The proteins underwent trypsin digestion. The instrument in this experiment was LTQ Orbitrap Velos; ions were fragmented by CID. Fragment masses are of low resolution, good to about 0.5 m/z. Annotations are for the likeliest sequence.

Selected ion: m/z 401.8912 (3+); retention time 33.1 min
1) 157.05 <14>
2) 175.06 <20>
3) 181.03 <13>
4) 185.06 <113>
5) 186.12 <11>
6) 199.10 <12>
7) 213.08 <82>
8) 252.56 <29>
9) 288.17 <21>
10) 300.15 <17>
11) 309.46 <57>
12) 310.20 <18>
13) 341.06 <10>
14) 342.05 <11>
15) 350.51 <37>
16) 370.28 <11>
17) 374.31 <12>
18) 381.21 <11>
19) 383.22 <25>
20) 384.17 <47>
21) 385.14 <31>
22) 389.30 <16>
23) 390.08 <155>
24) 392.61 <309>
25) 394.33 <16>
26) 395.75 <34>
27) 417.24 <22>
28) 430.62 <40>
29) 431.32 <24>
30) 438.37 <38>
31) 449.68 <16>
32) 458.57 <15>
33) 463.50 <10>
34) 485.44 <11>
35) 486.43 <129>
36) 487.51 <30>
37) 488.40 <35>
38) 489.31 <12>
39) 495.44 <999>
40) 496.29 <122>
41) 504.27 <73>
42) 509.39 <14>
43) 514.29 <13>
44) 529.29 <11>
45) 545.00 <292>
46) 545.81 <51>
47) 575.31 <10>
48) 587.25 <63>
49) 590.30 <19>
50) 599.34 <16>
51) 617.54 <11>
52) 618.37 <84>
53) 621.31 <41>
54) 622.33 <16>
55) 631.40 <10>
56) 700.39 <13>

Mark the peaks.
* 288.17 = y2
* 504.27 = y4
* 309.46 = y5^2
* 587.25 = b5
* 486.43 = y4-H2O
* 487.51 = y4-H2O+i

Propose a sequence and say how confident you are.
* KLESELSELR (near certain, 98%)

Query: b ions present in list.
b5.